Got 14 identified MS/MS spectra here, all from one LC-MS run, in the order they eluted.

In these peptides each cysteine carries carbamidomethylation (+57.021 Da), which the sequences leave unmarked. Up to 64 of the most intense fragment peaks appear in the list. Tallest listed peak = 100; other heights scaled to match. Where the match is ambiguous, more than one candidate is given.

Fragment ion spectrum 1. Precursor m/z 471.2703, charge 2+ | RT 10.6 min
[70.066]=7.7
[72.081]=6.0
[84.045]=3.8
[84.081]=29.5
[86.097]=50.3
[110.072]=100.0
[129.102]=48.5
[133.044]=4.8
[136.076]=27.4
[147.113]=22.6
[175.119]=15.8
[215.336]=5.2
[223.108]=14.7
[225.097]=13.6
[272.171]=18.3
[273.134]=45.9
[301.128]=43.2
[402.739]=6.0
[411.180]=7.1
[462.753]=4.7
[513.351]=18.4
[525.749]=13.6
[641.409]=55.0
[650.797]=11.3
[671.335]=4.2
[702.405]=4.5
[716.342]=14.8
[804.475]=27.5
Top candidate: HYQIKPR (99%)
Calculated mass: 940.5243 Da
Residues whose order the peaks leave open: I4-K5
Fragment assignments: 70.066 -> imm(P); 84.045 -> imm(Q-NH3); 84.081 -> imm(K-NH3); 86.097 -> imm(L/I); 110.072 -> imm(H); 136.076 -> imm(Y); 175.119 -> y1; 272.171 -> y2; 273.134 -> a2; 301.128 -> b2; 402.739 -> y6++; 411.180 -> b3-H2O; 462.753 -> parent-NH3++; 513.351 -> y4; 641.409 -> y5; 804.475 -> y6

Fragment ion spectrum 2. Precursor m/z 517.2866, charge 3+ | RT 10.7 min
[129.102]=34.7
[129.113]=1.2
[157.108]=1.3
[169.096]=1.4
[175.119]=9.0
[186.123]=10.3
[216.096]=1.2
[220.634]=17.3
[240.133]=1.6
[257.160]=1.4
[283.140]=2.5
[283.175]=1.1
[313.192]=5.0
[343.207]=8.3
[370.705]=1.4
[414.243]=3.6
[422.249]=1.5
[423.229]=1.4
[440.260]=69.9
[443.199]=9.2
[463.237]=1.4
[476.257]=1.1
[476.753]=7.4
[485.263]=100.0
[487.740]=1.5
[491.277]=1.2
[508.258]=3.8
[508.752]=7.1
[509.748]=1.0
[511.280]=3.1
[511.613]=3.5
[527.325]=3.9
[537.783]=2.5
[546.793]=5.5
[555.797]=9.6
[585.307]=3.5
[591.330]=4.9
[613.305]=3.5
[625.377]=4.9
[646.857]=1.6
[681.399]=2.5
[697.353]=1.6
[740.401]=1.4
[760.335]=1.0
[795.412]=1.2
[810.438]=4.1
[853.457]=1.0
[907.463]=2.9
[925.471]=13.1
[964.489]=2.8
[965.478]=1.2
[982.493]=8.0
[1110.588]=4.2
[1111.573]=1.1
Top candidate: EKRPLGEDGKPPAR (99%)
Calculated mass: 1548.8372 Da
Residues whose order the peaks leave open: E1-K2, P4-G6, P12-A13
Fragment assignments: 129.113 -> imm(R); 157.108 -> y1-H2O; 169.096 -> PA internal; 175.119 -> y1; 186.123 -> GK internal; 220.634 -> y4++; 240.133 -> b2-H2O; 283.175 -> GKP internal; 313.192 -> y6++; 343.207 -> y3; 370.705 -> y7++; 414.243 -> b3; 422.249 -> y4-H2O; 423.229 -> y4-NH3; 440.260 -> y4; 463.237 -> b8++; 511.280 -> parent-H2O+++; 511.613 -> parent-NH3+++; 546.793 -> b10-H2O++; 555.797 -> b10++; 625.377 -> y6; 646.857 -> y12++; 681.399 -> b6; 740.401 -> y7; 810.438 -> b7; 907.463 -> b8-H2O; 925.471 -> b8; 964.489 -> b9-H2O; 982.493 -> b9; 1110.588 -> b10
Probable second peptide in the scan: RGNDAVM[Oxidation]VR/2 at m/z 517.26, with 443.199 -> b4; 591.330 -> y5; 613.305 -> b6; 760.335 -> b7

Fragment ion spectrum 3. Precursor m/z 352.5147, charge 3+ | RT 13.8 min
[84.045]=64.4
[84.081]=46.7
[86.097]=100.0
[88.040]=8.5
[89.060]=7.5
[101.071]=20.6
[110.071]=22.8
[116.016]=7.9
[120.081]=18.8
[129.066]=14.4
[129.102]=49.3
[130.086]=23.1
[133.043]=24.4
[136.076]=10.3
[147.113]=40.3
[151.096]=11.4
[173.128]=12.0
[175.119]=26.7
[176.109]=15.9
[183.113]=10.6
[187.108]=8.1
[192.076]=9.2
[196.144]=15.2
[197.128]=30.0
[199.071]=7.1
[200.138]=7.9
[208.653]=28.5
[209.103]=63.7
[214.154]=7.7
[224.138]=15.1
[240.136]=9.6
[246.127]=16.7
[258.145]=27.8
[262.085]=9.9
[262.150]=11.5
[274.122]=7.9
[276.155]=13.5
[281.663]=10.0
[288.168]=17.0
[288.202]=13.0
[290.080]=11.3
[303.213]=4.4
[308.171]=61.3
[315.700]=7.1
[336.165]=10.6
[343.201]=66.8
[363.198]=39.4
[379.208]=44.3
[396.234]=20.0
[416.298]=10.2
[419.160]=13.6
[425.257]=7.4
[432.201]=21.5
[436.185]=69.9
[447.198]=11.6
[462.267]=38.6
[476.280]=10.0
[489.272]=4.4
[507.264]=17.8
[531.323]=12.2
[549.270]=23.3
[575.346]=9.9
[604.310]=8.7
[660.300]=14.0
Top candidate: AHVAQLCEK (99%)
Calculated mass: 1054.5230 Da
Residues whose order the peaks leave open: A1-H2
Fragment assignments: 84.045 -> imm(E-H2O); 84.081 -> imm(K-NH3); 86.097 -> imm(L/I); 101.071 -> imm(Q); 110.071 -> imm(H); 129.102 -> y1-H2O; 130.086 -> y1-NH3; 133.043 -> imm(C(cam)); 147.113 -> y1; 209.103 -> b2; 258.145 -> y2-H2O; 276.155 -> y2; 308.171 -> b3; 379.208 -> b4; 419.160 -> y3-NH3; 436.185 -> y3; 507.264 -> b5; 549.270 -> y4; 660.300 -> y5-NH3

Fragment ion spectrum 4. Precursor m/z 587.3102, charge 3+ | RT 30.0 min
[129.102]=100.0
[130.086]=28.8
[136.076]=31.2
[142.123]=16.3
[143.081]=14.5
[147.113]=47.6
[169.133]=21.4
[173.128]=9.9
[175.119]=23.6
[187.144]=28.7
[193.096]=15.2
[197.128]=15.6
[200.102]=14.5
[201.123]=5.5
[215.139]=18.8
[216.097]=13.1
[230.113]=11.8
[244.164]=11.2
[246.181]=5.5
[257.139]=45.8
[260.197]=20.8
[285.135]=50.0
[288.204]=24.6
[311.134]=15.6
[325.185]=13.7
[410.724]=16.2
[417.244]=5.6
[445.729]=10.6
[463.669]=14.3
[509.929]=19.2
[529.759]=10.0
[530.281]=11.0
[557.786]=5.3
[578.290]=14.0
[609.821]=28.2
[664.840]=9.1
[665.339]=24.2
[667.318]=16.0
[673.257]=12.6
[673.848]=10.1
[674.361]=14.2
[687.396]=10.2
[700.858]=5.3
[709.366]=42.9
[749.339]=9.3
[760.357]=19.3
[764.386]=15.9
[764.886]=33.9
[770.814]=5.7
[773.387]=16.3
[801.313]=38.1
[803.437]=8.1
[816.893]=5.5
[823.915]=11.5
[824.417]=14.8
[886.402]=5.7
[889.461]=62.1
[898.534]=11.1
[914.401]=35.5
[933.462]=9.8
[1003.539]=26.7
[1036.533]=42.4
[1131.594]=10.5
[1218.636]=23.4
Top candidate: LTQAQSQLSEEKELR (99%)
Calculated mass: 1758.9112 Da
Residues whose order the peaks leave open: E10-K12
Fragment assignments: 175.119 -> y1; 187.144 -> a2; 197.128 -> b2-H2O; 215.139 -> b2; 288.204 -> y2; 325.185 -> b3-H2O; 417.244 -> y3; 445.729 -> y7++; 557.786 -> y9-NH3++; 609.821 -> y10++; 664.840 -> y11-H2O++; 665.339 -> y11-NH3++; 673.848 -> y11++; 700.858 -> y12-NH3++; 709.366 -> y12++; 764.386 -> y13-H2O++; 764.886 -> y13-NH3++; 773.387 -> y13++; 803.437 -> y6; 823.915 -> y14++; 824.417 -> y14++ 13C; 1003.539 -> y8; 1131.594 -> y9; 1218.636 -> y10
Probable second peptide in the scan: HFSDGEQIIK/2 at m/z 587.30, with 147.113 -> y1; 260.197 -> y2; 285.135 -> b2; 673.257 -> b6; 801.313 -> b7; 889.461 -> y8; 914.401 -> b8; 1036.533 -> y9

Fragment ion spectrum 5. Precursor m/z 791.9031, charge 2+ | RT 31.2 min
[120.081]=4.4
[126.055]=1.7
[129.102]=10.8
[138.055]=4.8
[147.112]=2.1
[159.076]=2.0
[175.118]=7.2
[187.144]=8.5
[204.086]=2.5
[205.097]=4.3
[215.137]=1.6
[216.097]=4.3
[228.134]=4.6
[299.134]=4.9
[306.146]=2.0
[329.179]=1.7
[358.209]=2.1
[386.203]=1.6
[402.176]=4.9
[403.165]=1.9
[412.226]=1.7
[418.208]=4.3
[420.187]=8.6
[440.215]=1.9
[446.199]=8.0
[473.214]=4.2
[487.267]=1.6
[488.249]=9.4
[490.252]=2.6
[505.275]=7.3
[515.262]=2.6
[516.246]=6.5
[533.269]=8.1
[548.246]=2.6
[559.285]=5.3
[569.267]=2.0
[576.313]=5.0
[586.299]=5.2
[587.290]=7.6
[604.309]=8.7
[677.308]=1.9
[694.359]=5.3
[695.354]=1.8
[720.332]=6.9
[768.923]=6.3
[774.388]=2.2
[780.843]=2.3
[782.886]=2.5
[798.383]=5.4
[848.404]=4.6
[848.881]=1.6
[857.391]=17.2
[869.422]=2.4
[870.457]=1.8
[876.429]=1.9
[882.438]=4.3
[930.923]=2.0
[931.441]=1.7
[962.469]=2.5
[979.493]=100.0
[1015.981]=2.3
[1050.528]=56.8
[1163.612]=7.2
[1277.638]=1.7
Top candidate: FGTNIAPSTGGGGYKR (99%)
Calculated mass: 1581.7900 Da
Residues whose order the peaks leave open: F1-G2, S8-T9, G10-K15
Fragment assignments: 120.081 -> imm(F); 159.076 -> GT internal; 175.118 -> y1; 205.097 -> b2; 216.097 -> TN internal; 228.134 -> NI internal; 306.146 -> b3; 329.179 -> TNI internal; 386.203 -> GTNI internal; 402.176 -> b4-H2O; 403.165 -> b4-NH3; 420.187 -> b4; 490.252 -> y10++; 505.275 -> a5; 515.262 -> b5-H2O; 516.246 -> b5-NH3; 533.269 -> b5; 576.313 -> a6; 586.299 -> b6-H2O; 587.290 -> b6-NH3; 604.309 -> b6; 694.359 -> y7; 782.886 -> parent-H2O++; 882.438 -> y9; 962.469 -> y10-NH3; 979.493 -> y10; 1050.528 -> y11; 1163.612 -> y12; 1277.638 -> y13

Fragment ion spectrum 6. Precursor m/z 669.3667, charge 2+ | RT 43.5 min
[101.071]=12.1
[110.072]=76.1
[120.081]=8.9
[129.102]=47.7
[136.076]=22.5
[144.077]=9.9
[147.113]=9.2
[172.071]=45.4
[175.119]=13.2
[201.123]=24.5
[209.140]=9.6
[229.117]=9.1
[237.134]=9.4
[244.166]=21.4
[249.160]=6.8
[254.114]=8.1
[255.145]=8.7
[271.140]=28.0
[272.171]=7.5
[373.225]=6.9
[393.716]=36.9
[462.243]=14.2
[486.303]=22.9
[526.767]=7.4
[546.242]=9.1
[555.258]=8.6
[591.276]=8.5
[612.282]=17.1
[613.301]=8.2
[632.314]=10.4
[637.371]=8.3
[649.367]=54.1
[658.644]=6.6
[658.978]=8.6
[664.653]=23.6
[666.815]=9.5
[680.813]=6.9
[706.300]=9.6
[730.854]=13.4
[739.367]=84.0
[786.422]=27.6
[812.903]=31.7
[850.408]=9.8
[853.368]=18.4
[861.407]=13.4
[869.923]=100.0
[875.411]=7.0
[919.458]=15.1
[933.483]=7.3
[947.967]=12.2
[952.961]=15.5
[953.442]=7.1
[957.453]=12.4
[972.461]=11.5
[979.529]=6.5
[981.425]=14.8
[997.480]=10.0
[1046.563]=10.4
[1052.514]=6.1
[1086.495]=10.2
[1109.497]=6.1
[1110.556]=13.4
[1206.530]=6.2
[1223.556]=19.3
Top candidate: KVLFGLTM[Oxidation]EQR (90%)
Calculated mass: 1336.7173 Da
Residues whose order the peaks leave open: K1-V2, G5-Q10
Fragment assignments: 101.071 -> imm(Q); 120.081 -> imm(F); 175.119 -> y1; 637.371 -> parent-CH4SO++; 850.408 -> y7; 933.483 -> y8-CH4SO; 997.480 -> y8; 1046.563 -> y9-CH4SO; 1110.556 -> y9

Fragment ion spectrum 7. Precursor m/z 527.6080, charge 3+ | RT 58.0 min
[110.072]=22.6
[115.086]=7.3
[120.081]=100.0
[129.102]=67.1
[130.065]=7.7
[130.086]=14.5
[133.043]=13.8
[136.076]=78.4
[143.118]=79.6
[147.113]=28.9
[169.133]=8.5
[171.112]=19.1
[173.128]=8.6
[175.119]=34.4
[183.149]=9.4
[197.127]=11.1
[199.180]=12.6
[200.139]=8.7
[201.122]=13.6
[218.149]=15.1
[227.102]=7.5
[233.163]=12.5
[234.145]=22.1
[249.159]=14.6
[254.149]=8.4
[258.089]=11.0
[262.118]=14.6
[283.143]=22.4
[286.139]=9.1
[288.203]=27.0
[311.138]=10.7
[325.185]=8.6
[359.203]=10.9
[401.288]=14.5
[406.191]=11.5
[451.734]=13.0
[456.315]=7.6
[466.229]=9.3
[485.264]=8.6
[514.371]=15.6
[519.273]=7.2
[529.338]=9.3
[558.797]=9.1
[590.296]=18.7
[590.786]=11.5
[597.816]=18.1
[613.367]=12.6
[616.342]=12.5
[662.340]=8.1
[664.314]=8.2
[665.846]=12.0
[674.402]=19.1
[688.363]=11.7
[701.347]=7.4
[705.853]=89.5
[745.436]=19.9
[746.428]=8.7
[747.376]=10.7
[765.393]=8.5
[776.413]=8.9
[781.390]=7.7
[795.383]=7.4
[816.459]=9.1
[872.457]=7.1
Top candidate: GISEFRDYPVELR (99%)
Calculated mass: 1579.7995 Da
Residues whose order the peaks leave open: G1-I2, F5-Y8, P9-E11
Fragment assignments: 120.081 -> imm(F); 136.076 -> imm(Y); 143.118 -> a2; 169.133 -> PV-CO internal; 171.112 -> b2; 173.128 -> IS-CO internal; 175.119 -> y1; 197.127 -> PV internal; 201.122 -> IS internal; 288.203 -> y2; 597.816 -> y9++; 613.367 -> y5; 662.340 -> y10++; 705.853 -> y11++
Probable second peptide in the scan: SSLKSPYAACLLIR/3 at m/z 526.96, with 401.288 -> y3; 514.371 -> y4; 674.402 -> y5; 745.436 -> y6

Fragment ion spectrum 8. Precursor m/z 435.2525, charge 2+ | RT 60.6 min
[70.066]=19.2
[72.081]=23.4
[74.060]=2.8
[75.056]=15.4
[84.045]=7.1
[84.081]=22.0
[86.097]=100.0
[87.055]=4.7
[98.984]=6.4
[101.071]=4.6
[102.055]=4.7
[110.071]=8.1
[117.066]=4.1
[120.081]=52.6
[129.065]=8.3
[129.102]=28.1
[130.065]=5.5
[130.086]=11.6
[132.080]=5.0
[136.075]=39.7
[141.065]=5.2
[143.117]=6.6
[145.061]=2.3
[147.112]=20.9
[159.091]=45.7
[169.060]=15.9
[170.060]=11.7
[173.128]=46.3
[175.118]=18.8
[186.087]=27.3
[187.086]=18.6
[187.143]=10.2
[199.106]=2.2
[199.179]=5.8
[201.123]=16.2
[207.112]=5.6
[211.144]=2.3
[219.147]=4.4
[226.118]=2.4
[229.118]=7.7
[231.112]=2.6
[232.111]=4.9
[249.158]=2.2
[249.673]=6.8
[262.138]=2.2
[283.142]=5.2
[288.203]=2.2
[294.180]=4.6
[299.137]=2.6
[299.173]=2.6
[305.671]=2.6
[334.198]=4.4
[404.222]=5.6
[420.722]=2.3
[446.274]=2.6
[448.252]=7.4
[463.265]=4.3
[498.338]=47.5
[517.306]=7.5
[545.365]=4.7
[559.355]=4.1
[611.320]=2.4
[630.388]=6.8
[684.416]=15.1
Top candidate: GQWPLLR (90%)
Calculated mass: 868.4919 Da
Residues whose order the peaks leave open: G1-Q2, P4-L5
Fragment assignments: 70.066 -> imm(P); 84.045 -> imm(Q-NH3); 86.097 -> imm(L/I); 101.071 -> imm(Q); 159.091 -> imm(W); 169.060 -> b2-NH3; 175.118 -> y1; 186.087 -> b2; 249.673 -> y4++; 288.203 -> y2; 334.198 -> y5-NH3++; 498.338 -> y4; 684.416 -> y5

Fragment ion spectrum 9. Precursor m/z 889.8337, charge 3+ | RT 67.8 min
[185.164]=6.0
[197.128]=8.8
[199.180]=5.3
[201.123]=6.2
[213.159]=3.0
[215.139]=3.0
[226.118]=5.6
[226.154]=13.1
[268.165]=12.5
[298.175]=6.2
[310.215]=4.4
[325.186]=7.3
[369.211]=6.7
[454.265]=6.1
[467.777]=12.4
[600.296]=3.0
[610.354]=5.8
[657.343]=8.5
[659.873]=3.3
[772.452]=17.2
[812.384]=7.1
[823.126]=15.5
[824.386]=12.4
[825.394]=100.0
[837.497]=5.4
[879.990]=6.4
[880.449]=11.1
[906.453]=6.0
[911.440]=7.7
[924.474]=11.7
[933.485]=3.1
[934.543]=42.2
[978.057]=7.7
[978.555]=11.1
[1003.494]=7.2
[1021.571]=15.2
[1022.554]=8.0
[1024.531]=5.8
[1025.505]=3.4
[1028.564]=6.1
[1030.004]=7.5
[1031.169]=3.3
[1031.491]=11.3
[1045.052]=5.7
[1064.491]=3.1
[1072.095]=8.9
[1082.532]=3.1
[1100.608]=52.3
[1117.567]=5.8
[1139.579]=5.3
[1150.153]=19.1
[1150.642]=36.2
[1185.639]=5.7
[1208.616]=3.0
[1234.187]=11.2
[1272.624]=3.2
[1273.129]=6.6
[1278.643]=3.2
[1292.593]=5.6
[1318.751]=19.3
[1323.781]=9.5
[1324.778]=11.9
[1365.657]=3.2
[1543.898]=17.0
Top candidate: SLPAVGSTSPQVPKPSISPPPIQNLR (90%)
Calculated mass: 2666.4755 Da
Residues whose order the peaks leave open: S1-L2, S9-V12, P13-K14, P15-I17, P20-R26
Fragment assignments: 201.123 -> b2; 268.165 -> PAV internal; 298.175 -> b3; 325.186 -> PQV internal; 369.211 -> b4; 467.777 -> y8++; 610.354 -> PKPSIS internal; 659.873 -> y12++; 772.452 -> y14++; 823.126 -> y24+++; 837.497 -> y7; 934.543 -> y8; 978.057 -> y18++; 978.555 -> y18++ 13C; 1021.571 -> y9; 1028.564 -> y19++; 1072.095 -> y20++; 1100.608 -> y21++; 1150.153 -> y22++; 1185.639 -> y23++; 1234.187 -> y24++; 1318.751 -> y12; 1543.898 -> y14

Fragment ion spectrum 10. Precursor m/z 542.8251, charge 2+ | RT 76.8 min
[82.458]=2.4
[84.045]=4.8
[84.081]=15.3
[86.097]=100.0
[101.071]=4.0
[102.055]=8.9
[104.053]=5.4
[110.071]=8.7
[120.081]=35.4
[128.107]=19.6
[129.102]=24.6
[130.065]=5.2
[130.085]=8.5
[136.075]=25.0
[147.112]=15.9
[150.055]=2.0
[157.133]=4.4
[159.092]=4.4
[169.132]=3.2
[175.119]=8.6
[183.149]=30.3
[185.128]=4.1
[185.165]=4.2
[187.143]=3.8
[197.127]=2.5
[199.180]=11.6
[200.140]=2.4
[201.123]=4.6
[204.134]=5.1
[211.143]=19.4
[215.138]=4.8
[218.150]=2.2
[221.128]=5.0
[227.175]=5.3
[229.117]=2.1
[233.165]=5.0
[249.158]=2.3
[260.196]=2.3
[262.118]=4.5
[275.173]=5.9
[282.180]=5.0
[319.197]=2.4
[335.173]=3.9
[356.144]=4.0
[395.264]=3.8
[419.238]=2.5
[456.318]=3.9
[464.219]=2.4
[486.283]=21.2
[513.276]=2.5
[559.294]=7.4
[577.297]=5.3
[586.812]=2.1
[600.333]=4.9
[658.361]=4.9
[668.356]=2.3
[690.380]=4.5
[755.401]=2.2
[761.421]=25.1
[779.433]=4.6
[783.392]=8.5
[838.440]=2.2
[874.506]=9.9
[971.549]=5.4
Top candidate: IPIALLEMGK (99%)
Calculated mass: 1083.6362 Da
Residues whose order the peaks leave open: none
Fragment assignments: 84.045 -> imm(E-H2O); 84.081 -> imm(K-NH3); 86.097 -> imm(L/I); 102.055 -> imm(E); 104.053 -> imm(M); 129.102 -> y1-H2O; 130.085 -> y1-NH3; 147.112 -> y1; 157.133 -> IA-CO internal; 183.149 -> a2; 185.128 -> IA internal; 199.180 -> LL-CO internal; 204.134 -> y2; 211.143 -> b2; 227.175 -> LL internal; 282.180 -> PIA internal; 335.173 -> y3; 395.264 -> b4; 464.219 -> y4; 486.283 -> y9++; 559.294 -> y5-H2O; 577.297 -> y5; 690.380 -> y6; 761.421 -> y7; 874.506 -> y8; 971.549 -> y9

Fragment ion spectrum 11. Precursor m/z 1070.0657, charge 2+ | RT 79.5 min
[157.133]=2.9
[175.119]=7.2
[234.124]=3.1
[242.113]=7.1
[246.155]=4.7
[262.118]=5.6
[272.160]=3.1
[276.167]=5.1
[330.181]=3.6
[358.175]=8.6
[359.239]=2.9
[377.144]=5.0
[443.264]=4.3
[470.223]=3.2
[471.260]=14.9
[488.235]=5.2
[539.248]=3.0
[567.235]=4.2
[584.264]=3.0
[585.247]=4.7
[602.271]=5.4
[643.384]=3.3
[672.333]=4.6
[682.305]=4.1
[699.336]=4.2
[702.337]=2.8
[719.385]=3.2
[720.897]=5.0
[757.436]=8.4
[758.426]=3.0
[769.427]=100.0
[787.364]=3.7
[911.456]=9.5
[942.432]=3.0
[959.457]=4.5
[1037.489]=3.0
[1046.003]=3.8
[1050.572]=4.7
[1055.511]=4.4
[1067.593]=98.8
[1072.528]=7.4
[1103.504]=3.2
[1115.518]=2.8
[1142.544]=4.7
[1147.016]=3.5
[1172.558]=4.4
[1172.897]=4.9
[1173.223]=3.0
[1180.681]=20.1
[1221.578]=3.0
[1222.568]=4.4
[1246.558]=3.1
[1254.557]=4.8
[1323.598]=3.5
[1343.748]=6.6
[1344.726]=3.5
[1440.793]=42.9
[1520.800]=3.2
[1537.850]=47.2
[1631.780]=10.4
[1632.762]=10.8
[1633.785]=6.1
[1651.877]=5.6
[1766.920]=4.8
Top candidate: ATSLDNPPYLPNVNGNLLAR (99%)
Calculated mass: 2138.1120 Da
Residues whose order the peaks leave open: A1-L4, P11-V13, G15-L17
Fragment assignments: 175.119 -> y1; 242.113 -> b3-H2O; 246.155 -> y2; 358.175 -> PPY internal; 359.239 -> y3; 470.223 -> b5-H2O; 471.260 -> PPYL internal; 488.235 -> b5; 584.264 -> b6-H2O; 585.247 -> b6-NH3; 602.271 -> b6; 643.384 -> y6; 682.305 -> b7-NH3; 699.336 -> b7; 720.897 -> y13++; 757.436 -> y7; 769.427 -> y14++; 942.432 -> b9-NH3; 959.457 -> b9; 1050.572 -> y10-NH3; 1055.511 -> b10-NH3; 1067.593 -> y10; 1072.528 -> b10; 1180.681 -> y11; 1343.748 -> y12; 1440.793 -> y13; 1520.800 -> y14-NH3; 1537.850 -> y14; 1651.877 -> y15; 1766.920 -> y16

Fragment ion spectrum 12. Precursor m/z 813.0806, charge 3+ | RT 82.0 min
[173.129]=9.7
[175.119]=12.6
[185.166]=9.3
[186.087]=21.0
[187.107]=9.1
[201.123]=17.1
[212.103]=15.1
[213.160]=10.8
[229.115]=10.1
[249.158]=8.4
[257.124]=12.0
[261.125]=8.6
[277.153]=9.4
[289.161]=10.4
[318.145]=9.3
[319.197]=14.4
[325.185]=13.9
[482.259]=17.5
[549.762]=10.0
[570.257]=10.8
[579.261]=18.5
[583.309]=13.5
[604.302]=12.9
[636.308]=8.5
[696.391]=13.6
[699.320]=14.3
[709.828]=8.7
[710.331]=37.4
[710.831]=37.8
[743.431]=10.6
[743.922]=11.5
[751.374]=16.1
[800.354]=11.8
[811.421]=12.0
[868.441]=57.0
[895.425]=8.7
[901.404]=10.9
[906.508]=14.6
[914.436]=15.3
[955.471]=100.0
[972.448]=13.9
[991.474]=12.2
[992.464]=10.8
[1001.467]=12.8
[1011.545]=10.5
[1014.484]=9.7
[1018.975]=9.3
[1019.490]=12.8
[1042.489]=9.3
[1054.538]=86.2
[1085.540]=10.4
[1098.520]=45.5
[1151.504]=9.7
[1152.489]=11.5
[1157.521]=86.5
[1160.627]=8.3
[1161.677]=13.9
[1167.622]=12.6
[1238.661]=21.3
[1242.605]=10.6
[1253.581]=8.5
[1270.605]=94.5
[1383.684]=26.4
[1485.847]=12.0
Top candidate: NAATLATHDFDLIVSGDLTYTAK (99%)
Calculated mass: 2436.2173 Da
Residues whose order the peaks leave open: N1-A2, T4-D9, T21-K23
Fragment assignments: 185.166 -> IV-CO internal; 186.087 -> b2; 187.107 -> VS internal; 201.123 -> y2-NH3; 213.160 -> IV internal; 257.124 -> b3; 319.197 -> y3; 482.259 -> y4; 570.257 -> b11-H2O++; 579.261 -> b11++; 583.309 -> y5; 696.391 -> y6; 811.421 -> y7; 868.441 -> y8; 895.425 -> b9; 955.471 -> y9; 1042.489 -> b10; 1054.538 -> y10; 1157.521 -> b11; 1167.622 -> y11; 1242.605 -> a12; 1253.581 -> b12-NH3; 1270.605 -> b12; 1383.684 -> b13

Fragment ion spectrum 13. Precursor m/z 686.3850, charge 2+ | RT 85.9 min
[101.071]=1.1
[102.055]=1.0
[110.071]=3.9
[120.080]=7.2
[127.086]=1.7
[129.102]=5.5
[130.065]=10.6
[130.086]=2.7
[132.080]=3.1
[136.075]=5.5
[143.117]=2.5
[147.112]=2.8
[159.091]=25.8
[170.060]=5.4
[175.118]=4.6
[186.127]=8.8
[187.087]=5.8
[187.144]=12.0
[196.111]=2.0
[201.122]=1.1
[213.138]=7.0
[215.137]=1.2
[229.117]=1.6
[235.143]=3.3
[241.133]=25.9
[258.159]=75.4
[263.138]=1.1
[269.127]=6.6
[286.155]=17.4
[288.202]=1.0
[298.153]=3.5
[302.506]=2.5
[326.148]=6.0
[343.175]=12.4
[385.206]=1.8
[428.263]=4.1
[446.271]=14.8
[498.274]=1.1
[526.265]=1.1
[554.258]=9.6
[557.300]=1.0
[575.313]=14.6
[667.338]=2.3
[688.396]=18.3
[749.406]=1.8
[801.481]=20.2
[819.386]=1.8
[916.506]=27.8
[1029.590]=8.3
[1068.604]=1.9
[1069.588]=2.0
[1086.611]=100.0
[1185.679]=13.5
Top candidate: WVGLDLLEGTIR (99%)
Calculated mass: 1370.7558 Da
Residues whose order the peaks leave open: G9-T10
Fragment assignments: 102.055 -> imm(E); 159.091 -> imm(W); 175.118 -> y1; 187.144 -> TI-CO internal; 201.122 -> LD-CO internal; 215.137 -> TI internal; 229.117 -> LD internal; 258.159 -> a2; 286.155 -> b2; 288.202 -> y2; 343.175 -> b3; 385.206 -> VGLD internal; 428.263 -> y4-H2O; 446.271 -> y4; 557.300 -> y5-H2O; 575.313 -> y5; 688.396 -> y6; 801.481 -> y7; 916.506 -> y8; 1029.590 -> y9; 1068.604 -> y10-H2O; 1069.588 -> y10-NH3; 1086.611 -> y10; 1185.679 -> y11

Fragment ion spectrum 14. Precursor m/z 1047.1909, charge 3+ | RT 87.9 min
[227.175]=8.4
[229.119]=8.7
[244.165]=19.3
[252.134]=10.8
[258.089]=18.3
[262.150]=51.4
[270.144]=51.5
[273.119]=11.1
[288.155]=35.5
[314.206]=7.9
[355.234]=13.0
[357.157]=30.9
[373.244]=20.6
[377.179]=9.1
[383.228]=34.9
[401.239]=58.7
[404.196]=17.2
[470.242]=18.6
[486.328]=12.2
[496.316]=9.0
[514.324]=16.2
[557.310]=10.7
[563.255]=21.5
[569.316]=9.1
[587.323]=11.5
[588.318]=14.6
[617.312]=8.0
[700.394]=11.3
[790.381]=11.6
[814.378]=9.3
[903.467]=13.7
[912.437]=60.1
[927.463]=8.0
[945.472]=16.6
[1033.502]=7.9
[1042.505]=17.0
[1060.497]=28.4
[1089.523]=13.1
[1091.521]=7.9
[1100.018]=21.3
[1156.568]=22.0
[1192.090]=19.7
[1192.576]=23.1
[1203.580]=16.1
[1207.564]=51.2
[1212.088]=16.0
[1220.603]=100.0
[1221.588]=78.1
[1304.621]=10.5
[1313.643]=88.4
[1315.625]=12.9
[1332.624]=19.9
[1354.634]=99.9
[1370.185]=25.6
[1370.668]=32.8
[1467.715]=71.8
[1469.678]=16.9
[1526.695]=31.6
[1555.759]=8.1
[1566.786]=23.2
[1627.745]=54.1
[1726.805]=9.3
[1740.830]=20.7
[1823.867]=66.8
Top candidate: ISSLLWGALDETLITGHENGELNIWDSR (99%)
Calculated mass: 3138.5622 Da
Residues whose order the peaks leave open: I1-S3, E11-T12, G20-E21, N23-I24, S27-R28
Fragment assignments: 227.175 -> LL internal; 229.119 -> LD internal; 262.150 -> y2; 270.144 -> b3-H2O; 288.155 -> b3; 314.206 -> SLL internal; 373.244 -> a4; 377.179 -> y3; 383.228 -> b4-H2O; 401.239 -> b4; 486.328 -> a5; 496.316 -> b5-H2O; 514.324 -> b5; 563.255 -> y4; 700.394 -> b6; 790.381 -> y6; 814.378 -> y14++; 903.467 -> y7; 927.463 -> y16++; 1033.502 -> y18-H2O++; 1042.505 -> y18++; 1089.523 -> y9; 1091.521 -> y19-NH3++; 1100.018 -> y19++; 1156.568 -> y20++; 1192.090 -> y21++; 1203.580 -> y10; 1212.088 -> y22-NH3++; 1220.603 -> y22++; 1304.621 -> y23-H2O++; 1313.643 -> y23++; 1332.624 -> y11; 1370.185 -> y24++; 1469.678 -> y12; 1526.695 -> y13; 1627.745 -> y14; 1740.830 -> y15

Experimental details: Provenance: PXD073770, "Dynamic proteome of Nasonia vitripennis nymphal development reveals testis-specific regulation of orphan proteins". Sample origin: Nasonia vitripennis. The proteins had been digested by trypsin. The peptides were measured on Q Exactive HF.